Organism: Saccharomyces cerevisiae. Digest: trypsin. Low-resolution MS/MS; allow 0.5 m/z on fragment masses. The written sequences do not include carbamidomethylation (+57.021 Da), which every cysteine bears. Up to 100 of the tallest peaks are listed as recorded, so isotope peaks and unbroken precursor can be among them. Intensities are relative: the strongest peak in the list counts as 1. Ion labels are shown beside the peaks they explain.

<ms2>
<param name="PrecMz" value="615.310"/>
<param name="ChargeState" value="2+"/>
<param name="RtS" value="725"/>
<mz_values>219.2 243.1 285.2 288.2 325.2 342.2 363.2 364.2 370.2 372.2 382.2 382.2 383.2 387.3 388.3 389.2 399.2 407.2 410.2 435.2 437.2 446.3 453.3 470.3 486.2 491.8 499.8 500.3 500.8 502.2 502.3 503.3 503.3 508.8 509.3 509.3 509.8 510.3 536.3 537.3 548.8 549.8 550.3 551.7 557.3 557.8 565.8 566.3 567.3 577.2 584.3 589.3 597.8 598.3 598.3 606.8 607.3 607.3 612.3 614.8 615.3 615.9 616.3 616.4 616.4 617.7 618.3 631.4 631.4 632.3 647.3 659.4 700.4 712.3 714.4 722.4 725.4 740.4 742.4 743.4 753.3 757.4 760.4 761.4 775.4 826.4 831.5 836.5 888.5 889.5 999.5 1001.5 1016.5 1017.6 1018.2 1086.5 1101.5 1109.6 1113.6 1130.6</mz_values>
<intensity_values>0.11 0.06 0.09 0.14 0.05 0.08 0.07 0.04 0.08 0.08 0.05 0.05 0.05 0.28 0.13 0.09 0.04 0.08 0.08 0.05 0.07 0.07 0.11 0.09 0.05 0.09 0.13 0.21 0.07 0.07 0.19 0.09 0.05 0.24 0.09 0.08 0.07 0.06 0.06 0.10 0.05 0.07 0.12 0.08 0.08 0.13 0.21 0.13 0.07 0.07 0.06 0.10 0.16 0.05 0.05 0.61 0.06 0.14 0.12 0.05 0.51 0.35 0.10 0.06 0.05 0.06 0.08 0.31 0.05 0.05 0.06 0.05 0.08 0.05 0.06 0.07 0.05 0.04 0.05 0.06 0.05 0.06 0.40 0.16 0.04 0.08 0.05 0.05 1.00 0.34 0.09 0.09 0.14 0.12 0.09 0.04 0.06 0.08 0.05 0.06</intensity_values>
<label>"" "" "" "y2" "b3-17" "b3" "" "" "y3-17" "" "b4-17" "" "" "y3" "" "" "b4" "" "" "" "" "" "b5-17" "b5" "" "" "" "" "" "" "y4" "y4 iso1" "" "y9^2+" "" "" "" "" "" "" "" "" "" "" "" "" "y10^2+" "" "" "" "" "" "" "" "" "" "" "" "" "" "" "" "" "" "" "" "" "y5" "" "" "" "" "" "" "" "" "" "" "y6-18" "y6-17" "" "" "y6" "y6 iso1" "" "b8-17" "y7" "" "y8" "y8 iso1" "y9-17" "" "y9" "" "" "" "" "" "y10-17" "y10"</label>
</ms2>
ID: VNQGAEEDVRI (prob. 99%)
Modified residues: none
Calculated mass: 1228.6048 Da
Matched intensity: 39%
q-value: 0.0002
Taxon: Saccharomyces cerevisiae
Observed mass: 1228.605 Da
Cleavage: one end was not made by the enzyme
Order taken from the database: R10-I11